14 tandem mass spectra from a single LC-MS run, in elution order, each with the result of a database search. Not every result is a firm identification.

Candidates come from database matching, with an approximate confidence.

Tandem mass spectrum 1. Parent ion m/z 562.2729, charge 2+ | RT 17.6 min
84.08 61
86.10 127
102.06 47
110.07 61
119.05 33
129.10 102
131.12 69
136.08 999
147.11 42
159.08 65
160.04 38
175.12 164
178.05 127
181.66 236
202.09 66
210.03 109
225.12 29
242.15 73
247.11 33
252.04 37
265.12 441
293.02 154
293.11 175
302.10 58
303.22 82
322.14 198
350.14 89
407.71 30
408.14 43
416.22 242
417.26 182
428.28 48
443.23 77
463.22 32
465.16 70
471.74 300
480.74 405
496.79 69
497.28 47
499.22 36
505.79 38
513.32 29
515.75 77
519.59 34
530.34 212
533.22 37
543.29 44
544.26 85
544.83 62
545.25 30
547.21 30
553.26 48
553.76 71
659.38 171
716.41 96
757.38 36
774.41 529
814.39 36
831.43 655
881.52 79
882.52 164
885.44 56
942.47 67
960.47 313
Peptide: YED(+57.02)EINKR, 0.50; alternatively YEDE(+57.02)INKR, 0.20; alternatively YE(+57.02)DEINKR, 0.05; alternatively none of these, 0.25
The doubt is over which residue is modified.
Peak identities, taking the likeliest candidate: 136.08 (Y immonium); 831.43 (y(6)); 265.12 (a(2)); 480.74 (y(7)²⁺); 960.47 (y(7)); 471.74 (y(7)-H2O²⁺); 416.22 (y(6)²⁺); 530.34 (y(4)); 417.26 (y(3)); 293.11 (b(2)); 659.38 (y(5)); 175.12 (y(1)); 86.10 (L/I immonium); 303.22 (y(2)); 553.76 (precursor-NH3²⁺); 465.16 (b(3)); 942.47 (y(7)-H2O); 84.08 (K-NH3 immonium); 302.10 (internal ED(+57.02)); 102.06 (E immonium); 407.71 (y(6)-NH3²⁺); 513.32 (y(4)-NH3)

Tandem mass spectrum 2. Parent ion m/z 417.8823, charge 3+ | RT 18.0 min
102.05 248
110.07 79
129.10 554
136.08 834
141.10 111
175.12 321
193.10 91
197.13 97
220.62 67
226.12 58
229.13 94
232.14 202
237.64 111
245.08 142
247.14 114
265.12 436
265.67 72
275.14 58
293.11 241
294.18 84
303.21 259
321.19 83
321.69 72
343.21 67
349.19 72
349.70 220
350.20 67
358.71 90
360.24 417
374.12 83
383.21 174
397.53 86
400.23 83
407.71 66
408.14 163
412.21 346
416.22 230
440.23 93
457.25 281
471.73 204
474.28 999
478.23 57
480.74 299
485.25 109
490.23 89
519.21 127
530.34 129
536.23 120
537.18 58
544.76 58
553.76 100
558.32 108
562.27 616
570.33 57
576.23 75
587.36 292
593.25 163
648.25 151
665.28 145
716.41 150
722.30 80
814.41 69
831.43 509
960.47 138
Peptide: KYEDEINK(+57.02)R, 0.75; alternatively none of these, 0.25
Peak identities: 474.28 (y(3)); 136.08 (Y immonium); 562.27 (y(8)²⁺); 831.43 (y(6)); 265.12 (internal YE-CO); 360.24 (y(2)); 412.21 (precursor-NH3³⁺); 175.12 (y(1)); 480.74 (y(7)²⁺); 587.36 (y(4)); 457.25 (y(3)-NH3); 102.05 (E immonium); 293.11 (internal YE); 416.22 (y(6)²⁺); 349.70 (y(5)-H2O²⁺); 471.73 (y(7)-H2O²⁺); 408.14 (internal YED); 648.25 (b(5)-NH3); 716.41 (y(5)); 665.28 (b(5)); 245.08 (internal ED); 960.47 (y(7)); 519.21 (b(4)-NH3); 536.23 (b(4)); 237.64 (y(3)²⁺); 553.76 (y(8)-NH3²⁺); 229.13 (y(3)-NH3²⁺); 358.71 (y(5)²⁺); 294.18 (y(4)²⁺); 374.12 (internal EDE); 814.41 (y(6)-NH3); 343.21 (y(2)-NH3); 407.71 (y(6)-NH3²⁺); 275.14 (b(2)-NH3); 537.18 (internal YEDE); 570.33 (y(4)-NH3)

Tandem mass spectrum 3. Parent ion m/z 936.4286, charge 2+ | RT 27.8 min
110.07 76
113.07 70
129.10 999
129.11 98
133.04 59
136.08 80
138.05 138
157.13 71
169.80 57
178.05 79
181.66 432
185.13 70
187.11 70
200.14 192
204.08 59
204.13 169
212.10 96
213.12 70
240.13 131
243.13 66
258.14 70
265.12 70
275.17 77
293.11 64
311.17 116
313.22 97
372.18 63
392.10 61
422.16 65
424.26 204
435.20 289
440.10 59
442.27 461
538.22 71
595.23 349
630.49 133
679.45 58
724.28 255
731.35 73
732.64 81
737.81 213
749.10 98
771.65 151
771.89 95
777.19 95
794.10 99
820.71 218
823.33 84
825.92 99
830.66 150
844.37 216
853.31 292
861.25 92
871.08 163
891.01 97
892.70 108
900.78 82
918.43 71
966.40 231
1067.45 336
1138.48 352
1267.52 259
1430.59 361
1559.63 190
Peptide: no confident match

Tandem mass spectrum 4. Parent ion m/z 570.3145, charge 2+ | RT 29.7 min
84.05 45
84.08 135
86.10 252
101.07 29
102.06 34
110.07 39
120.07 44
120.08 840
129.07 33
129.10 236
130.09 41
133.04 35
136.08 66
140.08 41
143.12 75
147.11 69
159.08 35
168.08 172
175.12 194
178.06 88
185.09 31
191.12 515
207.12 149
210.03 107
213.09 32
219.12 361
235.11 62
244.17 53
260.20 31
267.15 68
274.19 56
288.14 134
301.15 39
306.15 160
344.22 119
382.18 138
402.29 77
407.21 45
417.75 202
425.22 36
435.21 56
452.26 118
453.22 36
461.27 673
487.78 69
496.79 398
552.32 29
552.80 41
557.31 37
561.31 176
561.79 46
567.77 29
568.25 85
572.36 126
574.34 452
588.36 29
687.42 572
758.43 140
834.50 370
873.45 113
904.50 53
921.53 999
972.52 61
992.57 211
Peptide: FASFID(+57.02)KVR, 0.75; alternatively none of these, 0.25
Peak identities: 921.53 (y(7)); 120.08 (F immonium); 461.27 (y(7)²⁺); 687.42 (y(5)); 191.12 (a(2)); 574.34 (y(4)); 496.79 (y(8)²⁺); 834.50 (y(6)); 219.12 (b(2)); 86.10 (L/I immonium); 992.57 (y(8)); 417.75 (y(6)²⁺); 175.12 (y(1)); 561.31 (precursor-H2O²⁺); 306.15 (b(3)); 207.12 (internal SF-CO); 84.08 (K-NH3 immonium); 288.14 (b(3)-H2O); 344.22 (y(5)²⁺); 452.26 (y(7)-H2O²⁺); 402.29 (y(3)); 487.78 (y(8)-H2O²⁺); 235.11 (internal SF); 274.19 (y(2)); 435.21 (b(4)-H2O); 904.50 (y(7)-NH3); 301.15 (internal D(+57.02)K); 557.31 (y(4)-NH3); 453.22 (b(4)); 425.22 (a(4)); 159.08 (internal AS)

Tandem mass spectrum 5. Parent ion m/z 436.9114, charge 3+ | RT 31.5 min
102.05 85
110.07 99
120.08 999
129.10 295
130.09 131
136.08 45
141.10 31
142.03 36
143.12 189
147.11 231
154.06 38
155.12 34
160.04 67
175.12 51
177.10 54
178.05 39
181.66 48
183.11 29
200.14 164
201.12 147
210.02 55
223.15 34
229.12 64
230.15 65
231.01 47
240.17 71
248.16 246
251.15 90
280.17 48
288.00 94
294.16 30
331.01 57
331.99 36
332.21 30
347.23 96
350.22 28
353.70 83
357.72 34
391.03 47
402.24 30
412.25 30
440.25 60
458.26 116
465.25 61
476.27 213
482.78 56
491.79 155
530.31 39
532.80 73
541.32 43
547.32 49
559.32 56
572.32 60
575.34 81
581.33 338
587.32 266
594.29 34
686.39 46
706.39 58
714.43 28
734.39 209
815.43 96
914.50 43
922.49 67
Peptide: FPK(+14.02)AEFVEVTK, 0.85; alternatively none of these, 0.15
Peak identities: 120.08 (F immonium); 581.33 (y(10)²⁺); 129.10 (y(1)-H2O); 587.32 (b(5)); 248.16 (y(2)); 147.11 (y(1)); 476.27 (y(4)); 734.39 (b(6)); 201.12 (internal VT); 130.09 (y(1)-NH3); 458.26 (y(4)-H2O); 347.23 (y(3)); 102.05 (E immonium); 575.34 (y(5)); 532.80 (y(9)²⁺); 240.17 (internal PK(+14.02)); 922.49 (y(8)); 230.15 (y(2)-H2O); 229.12 (internal VE); 440.25 (internal PK(+14.02)AE); 572.32 (y(10)-H2O²⁺); 706.39 (a(6)); 559.32 (a(5)); 686.39 (internal PK(+14.02)AEFV); 294.16 (b(5)²⁺); 183.11 (internal VT-H2O)

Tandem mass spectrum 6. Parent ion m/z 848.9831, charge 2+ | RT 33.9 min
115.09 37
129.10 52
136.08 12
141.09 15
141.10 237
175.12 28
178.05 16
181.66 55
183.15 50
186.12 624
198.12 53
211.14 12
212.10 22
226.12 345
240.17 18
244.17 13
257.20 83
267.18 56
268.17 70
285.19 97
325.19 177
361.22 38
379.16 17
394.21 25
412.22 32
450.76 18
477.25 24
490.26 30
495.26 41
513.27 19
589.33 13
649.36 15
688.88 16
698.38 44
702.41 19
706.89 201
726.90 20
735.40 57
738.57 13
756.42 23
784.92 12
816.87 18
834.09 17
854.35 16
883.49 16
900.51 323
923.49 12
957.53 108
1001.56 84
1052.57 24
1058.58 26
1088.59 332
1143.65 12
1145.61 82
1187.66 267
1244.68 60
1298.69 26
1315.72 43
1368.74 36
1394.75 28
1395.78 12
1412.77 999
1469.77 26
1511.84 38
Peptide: unassigned

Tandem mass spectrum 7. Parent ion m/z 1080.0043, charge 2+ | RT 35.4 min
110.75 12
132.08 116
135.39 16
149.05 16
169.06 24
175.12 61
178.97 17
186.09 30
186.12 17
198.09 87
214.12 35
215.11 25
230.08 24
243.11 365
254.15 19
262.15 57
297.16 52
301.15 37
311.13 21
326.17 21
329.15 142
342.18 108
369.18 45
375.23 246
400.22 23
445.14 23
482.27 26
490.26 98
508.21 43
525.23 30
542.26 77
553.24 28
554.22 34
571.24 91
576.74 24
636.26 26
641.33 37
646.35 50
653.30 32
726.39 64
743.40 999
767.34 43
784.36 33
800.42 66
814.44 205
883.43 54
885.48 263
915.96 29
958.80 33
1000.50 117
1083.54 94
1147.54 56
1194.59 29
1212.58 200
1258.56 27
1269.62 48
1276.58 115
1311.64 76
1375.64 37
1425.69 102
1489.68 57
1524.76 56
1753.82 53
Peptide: (+57.02)-GQVGGDVNVEM(+15.99)DAAPGVDLSR, 0.50; alternatively GQVGGD(+57.02)VNVEM(+15.99)DAAPGVDLSR, 0.15; alternatively none of these, 0.35
The doubt is over which residue is modified.
Peak identities, taking the likeliest candidate: 743.40 (y(7)); 243.11 (b(2)); 885.48 (y(9)); 375.23 (y(3)); 814.44 (y(8)); 1212.58 (y(12)-CH4SO); 329.15 (internal DVN); 1000.50 (y(10)); 1276.58 (y(12)); 342.18 (b(3)); 1425.69 (y(14)-CH4SO); 490.26 (y(4)); 1083.54 (y(11)-CH4SO); 571.24 (b(6)); 175.12 (y(1)); 262.15 (y(2)); 1489.68 (y(14)); 1524.76 (y(15)-CH4SO); 1147.54 (y(11)); 883.43 (b(9)); 1753.82 (y(18)-CH4SO); 297.16 (internal AAPG); 646.35 (y(6)); 369.18 (internal PGVD); 767.34 (b(8)-NH3); 1375.64 (y(13)); 214.12 (internal VN); 554.22 (b(6)-NH3); 784.36 (b(8)); 553.24 (b(6)-H2O); 1258.56 (y(12)-H2O); 215.11 (a(2)); 230.08 (internal GGD); 186.12 (internal VN-CO)

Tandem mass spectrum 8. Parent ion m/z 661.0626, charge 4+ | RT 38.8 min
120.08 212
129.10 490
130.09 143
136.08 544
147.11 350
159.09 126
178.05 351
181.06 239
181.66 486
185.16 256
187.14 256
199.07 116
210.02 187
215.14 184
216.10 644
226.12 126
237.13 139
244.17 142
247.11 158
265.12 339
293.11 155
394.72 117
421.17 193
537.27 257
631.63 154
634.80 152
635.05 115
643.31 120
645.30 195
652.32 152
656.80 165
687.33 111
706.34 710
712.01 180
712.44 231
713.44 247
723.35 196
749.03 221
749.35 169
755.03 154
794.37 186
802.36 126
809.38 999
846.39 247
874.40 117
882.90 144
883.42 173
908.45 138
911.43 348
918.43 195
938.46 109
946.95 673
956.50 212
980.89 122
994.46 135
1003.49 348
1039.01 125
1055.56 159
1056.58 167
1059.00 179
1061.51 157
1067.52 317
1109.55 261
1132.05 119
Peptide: SQYEQLAEQNRKD(+57.02)AEAWFNEK, 0.30; alternatively SQYEQLAE(+57.02)QNRKDAEAWFNEK, 0.25; alternatively SQYEQLAEQNRK(+57.02)DAEAWFNEK, 0.10; alternatively SQYEQLAEQNRKDAE(+57.02)AWFNEK, 0.05; alternatively none of these, 0.30
The doubt is over which residue is modified.
Peak identities, taking the likeliest candidate: 809.38 (y(19)³⁺); 946.95 (y(15)²⁺); 216.10 (b(2)); 136.08 (Y immonium); 129.10 (y(1)-H2O); 147.11 (y(1)); 1003.49 (y(16)²⁺); 911.43 (y(14)²⁺); 265.12 (internal YE-CO); 1067.52 (y(17)²⁺); 537.27 (y(4)); 120.08 (F immonium); 723.35 (y(5)); 421.17 (internal QYE); 794.37 (y(6)); 712.01 (y(17)³⁺); 1059.00 (y(17)-NH3²⁺); 749.35 (b(6)); 656.80 (precursor-NH3⁴⁺); 293.11 (internal YE); 755.03 (y(18)³⁺); 631.63 (y(15)³⁺); 130.09 (y(1)-NH3); 994.46 (y(8)); 802.36 (b(7)-H2O); 159.09 (W immonium); 1132.05 (y(18)²⁺); 199.07 (b(2)-NH3)

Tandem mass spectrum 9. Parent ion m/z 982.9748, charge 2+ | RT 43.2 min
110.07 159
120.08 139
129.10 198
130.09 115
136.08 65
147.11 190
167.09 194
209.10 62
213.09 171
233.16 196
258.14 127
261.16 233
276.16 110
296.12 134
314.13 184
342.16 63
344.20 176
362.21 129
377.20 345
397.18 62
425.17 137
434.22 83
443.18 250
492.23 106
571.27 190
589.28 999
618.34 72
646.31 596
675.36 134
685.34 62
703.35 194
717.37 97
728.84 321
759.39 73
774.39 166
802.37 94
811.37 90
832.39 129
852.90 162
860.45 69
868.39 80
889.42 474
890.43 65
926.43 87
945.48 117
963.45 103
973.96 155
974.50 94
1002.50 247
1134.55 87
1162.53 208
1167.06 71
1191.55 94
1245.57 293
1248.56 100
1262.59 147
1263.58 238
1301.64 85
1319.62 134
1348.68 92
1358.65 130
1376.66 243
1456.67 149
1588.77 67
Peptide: LFTFH(+57.02)ADIC(+57.02)TLPDTEK, 0.75; alternatively none of these, 0.25
Peak identities: 589.28 (y(5)); 889.42 (b(7)); 377.20 (y(3)); 728.84 (y(12)²⁺); 1245.57 (b(10)-H2O); 443.18 (internal PDTE); 1002.50 (b(8)); 1376.66 (b(11)); 1263.58 (b(10)); 261.16 (b(2)); 1162.53 (b(9)); 129.10 (y(1)-H2O); 233.16 (a(2)); 703.35 (b(5)); 571.27 (y(5)-H2O); 147.11 (y(1)); 314.13 (internal PDT); 344.20 (b(3)-H2O); 213.09 (internal PD); 774.39 (b(6)); 852.90 (y(14)²⁺); 110.07 (H immonium); 973.96 (precursor-H2O²⁺); 1456.67 (y(12)); 1262.59 (y(11)); 120.08 (F immonium); 675.36 (a(5)); 296.12 (internal PDT-H2O); 1358.65 (b(11)-H2O); 362.21 (b(3)); 258.14 (y(2)-H2O); 130.09 (y(1)-NH3); 276.16 (y(2)); 492.23 (y(4)); 963.45 (y(8)); 1191.55 (y(10)); 802.37 (y(13)²⁺); 1348.68 (a(11)); 926.43 (y(15)²⁺); 342.16 (internal FH(+57.02)); 685.34 (b(5)-H2O)

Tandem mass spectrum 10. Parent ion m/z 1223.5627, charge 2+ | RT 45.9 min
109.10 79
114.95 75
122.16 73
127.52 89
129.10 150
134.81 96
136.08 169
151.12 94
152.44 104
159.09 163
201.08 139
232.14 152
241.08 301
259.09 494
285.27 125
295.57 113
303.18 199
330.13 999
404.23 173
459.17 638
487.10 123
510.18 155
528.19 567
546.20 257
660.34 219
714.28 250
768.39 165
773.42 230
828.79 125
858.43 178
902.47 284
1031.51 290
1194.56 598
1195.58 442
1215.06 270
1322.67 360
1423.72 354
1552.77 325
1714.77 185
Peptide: (+27.99)-TEAESWYQTKYEELQQTAGR, 0.90
Peak identities: 330.13 (b(3)); 459.17 (b(4)); 1194.56 (y(10)); 528.19 (b(5)-H2O); 259.09 (b(2)); 1322.67 (y(11)); 1423.72 (y(12)); 241.08 (b(2)-H2O); 1031.51 (y(9)); 902.47 (y(8)); 1215.06 (precursor-NH3²⁺); 546.20 (b(5)); 714.28 (b(6)-H2O); 773.42 (y(7)); 660.34 (y(6)); 303.18 (y(3)); 404.23 (y(4)); 136.08 (Y immonium); 159.09 (W immonium); 232.14 (y(2))

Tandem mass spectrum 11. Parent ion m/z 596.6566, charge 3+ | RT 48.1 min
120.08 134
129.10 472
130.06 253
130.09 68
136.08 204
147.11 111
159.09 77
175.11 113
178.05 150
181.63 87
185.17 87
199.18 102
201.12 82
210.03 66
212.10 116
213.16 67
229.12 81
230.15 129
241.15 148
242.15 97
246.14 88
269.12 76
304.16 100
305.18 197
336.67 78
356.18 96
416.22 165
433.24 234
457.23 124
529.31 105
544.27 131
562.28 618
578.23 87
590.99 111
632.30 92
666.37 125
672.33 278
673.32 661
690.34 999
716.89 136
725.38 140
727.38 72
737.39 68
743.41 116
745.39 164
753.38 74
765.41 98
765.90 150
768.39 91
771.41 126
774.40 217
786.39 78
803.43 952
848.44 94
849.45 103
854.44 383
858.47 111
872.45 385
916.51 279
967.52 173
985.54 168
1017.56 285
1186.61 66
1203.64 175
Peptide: (+27.99)-VLDTKWTLLQEQGTK, 0.85; alternatively none of these, 0.15
Peak identities: 690.34 (y(6)); 803.43 (y(7)); 673.32 (y(6)-NH3); 562.28 (y(5)); 129.10 (y(1)-H2O); 872.45 (b(7)); 854.44 (b(7)-H2O); 1017.56 (y(9)); 916.51 (y(8)); 672.33 (y(6)-H2O); 433.24 (y(4)); 774.40 (y(13)²⁺); 305.18 (y(3)); 1203.64 (y(10)); 967.52 (b(8)-H2O); 985.54 (b(8)); 765.90 (y(13)-NH3²⁺); 241.15 (b(2)); 716.89 (y(12)²⁺); 544.27 (y(5)-H2O); 230.15 (y(2)-H2O); 771.41 (b(6)); 666.37 (y(11)²⁺); 457.23 (b(4)); 743.41 (a(6)); 147.11 (y(1)); 590.99 (precursor-NH3³⁺); 529.31 (internal KWTL); 765.41 (y(13)-H2O²⁺); 242.15 (internal LQ); 356.18 (b(3)); 201.12 (internal LD-CO); 229.12 (internal LD); 336.67 (y(6)-H2O²⁺); 786.39 (y(7)-NH3); 159.09 (W immonium); 130.09 (y(1)-NH3); 213.16 (a(2)); 1186.61 (y(10)-NH3)

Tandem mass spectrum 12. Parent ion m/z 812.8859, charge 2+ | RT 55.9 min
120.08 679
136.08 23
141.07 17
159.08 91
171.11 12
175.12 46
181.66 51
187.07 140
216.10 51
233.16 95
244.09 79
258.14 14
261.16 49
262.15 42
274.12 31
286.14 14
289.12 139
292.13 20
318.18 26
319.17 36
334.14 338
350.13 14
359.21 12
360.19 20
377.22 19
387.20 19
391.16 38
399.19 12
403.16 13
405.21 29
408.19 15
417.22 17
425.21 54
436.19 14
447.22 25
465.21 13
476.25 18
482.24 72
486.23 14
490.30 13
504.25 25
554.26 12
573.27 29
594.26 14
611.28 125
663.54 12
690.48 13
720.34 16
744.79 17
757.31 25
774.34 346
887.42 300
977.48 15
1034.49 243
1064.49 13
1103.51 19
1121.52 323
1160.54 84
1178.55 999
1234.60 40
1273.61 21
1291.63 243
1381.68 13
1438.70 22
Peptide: DAFLGSFLYE(+57.02)YSR, 0.70; alternatively none of these, 0.30
Peak identities: 1178.55 (y(9)); 120.08 (F immonium); 774.34 (y(5)); 334.14 (b(3)); 1121.52 (y(8)); 887.42 (y(6)); 1291.63 (y(10)); 1034.49 (y(7)); 187.07 (b(2)); 611.28 (y(4)); 233.16 (internal FL-CO); 159.08 (a(2)); 1160.54 (y(9)-H2O); 425.21 (y(3)); 261.16 (internal FL); 175.12 (y(1)); 262.15 (y(2)); 274.12 (internal GSF-H2O); 405.21 (internal FLGS); 573.27 (b(6)-H2O); 318.18 (internal FLG); 447.22 (b(4)); 757.31 (y(5)-NH3); 504.25 (b(5)); 136.08 (Y immonium); 1438.70 (y(11)); 1273.61 (y(10)-H2O); 292.13 (internal GSF); 1103.51 (y(8)-H2O); 476.25 (a(5)); 720.34 (b(7)-H2O); 408.19 (y(3)-NH3); 350.13 (internal YE(+57.02)); 258.14 (internal LGS); 486.23 (b(5)-H2O); 594.26 (y(4)-NH3); 171.11 (internal LG)

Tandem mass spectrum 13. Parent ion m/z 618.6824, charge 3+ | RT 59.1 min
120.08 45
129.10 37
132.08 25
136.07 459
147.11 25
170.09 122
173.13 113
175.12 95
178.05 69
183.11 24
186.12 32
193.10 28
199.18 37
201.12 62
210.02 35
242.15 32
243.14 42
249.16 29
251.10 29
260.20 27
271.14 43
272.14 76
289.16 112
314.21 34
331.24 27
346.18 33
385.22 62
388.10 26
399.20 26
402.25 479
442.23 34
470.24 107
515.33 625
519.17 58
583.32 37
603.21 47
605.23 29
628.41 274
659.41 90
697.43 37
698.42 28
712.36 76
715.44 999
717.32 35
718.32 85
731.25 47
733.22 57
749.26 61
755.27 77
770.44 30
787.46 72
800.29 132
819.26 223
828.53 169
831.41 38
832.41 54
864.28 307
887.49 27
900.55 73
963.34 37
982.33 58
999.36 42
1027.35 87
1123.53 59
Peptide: (+57.02)-NVQALEIELQSQLALK, 0.40; alternatively none of these, 0.60
Peak identities: 470.24 (b(4)); 659.41 (y(6)); 712.36 (b(6)); 900.55 (y(8)); 787.46 (y(7)); 271.14 (b(2)); 243.14 (a(2)); 129.10 (y(1)-H2O); 583.32 (b(5)); 314.21 (y(3)-NH3); 770.44 (y(7)-NH3); 331.24 (y(3)); 260.20 (y(2)); 399.20 (b(3)); 147.11 (y(1))

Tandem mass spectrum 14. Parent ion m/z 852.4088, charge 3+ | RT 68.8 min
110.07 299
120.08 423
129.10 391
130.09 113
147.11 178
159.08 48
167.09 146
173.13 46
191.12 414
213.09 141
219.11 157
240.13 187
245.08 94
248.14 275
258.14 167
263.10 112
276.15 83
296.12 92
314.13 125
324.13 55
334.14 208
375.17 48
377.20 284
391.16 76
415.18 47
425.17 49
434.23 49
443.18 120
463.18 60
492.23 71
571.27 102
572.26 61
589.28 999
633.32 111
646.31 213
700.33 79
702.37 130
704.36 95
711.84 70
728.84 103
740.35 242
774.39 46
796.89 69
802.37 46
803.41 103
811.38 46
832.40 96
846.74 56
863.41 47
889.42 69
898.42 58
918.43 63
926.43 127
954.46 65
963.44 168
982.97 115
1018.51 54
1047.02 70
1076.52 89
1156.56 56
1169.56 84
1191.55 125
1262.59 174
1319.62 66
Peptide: unknown

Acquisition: organism=Mus musculus. Recorded for this sample: material: keratinocytes; genotype: Cre-inducible TurboID-MAP3K1 transgenic. For digestion, trypsin was used. Instrument used: Orbitrap Eclipse. Fragmentation used: HCD.